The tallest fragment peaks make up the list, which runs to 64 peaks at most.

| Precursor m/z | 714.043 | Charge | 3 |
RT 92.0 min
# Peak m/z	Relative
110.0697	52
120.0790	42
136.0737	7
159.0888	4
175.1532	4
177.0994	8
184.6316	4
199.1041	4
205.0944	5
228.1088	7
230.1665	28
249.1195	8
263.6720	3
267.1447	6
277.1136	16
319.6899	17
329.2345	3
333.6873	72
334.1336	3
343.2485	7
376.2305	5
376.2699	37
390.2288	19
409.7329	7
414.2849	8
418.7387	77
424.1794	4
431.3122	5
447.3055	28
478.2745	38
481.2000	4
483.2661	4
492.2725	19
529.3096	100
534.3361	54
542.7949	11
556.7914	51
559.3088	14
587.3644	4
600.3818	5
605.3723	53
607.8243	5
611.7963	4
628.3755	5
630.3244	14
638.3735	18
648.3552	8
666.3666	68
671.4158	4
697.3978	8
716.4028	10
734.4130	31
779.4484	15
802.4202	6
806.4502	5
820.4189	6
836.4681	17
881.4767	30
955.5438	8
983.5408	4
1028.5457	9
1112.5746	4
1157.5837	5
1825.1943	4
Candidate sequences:
  [+229.1629]-LADHLGFEFFEASAK[+229.1629] (0.99)
Modifications: a TMT 6/10/11-plex tag on the N-terminus and a TMT 6/10/11-plex tag on K15
Chemical formula: C95[13C]8H152N20[15N]2O27
Cleavages seen: 14 of 14
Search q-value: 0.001
Taxon: Mus musculus
Peak assignments:
y1: 376.2699
y2: 447.3055
y3: 534.3361
y4: 605.3723
y5: 734.4130
y6: 881.4767
y7: 1028.5457
y8: 1157.5837
b1: 343.2485
b2: 414.2849
b3: 529.3096
b4: 666.3666
b4²⁺: 333.6873
b5: 779.4484
b5²⁺: 390.2288
b6: 836.4681
b6²⁺: 418.7387
b7: 983.5408
b7²⁺: 492.2725
b8: 1112.5746
b8²⁺: 556.7914
b9²⁺: 630.3244
y4-H2O: 587.3644
y5-H2O: 716.4028
b4-H2O: 648.3552
b6-H2O²⁺: 409.7329
b7-H2O²⁺: 483.2661
a4: 638.3735
a7: 955.5438
internal-GF-CO: 177.0994
internal-GF: 205.0944
internal-FE-CO: 249.1195
internal-FE: 277.1136
internal-GFE: 334.1336
internal-FEF: 424.1794
internal-GFEF: 481.2000
Imm-H: 110.0697
Imm-F: 120.0790
cleaved tag: 230.1665

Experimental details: Species: Mus musculus. The sample: run type: fraction series; material: striatum; mixed conditions: vehicle + L-dopa and sitagliptin + L-dopa; fraction: fraction 09. The peptides result from digestion with trypsin. Spectra were acquired by HCD fragmentation; the instrument was Orbitrap Exploris 240.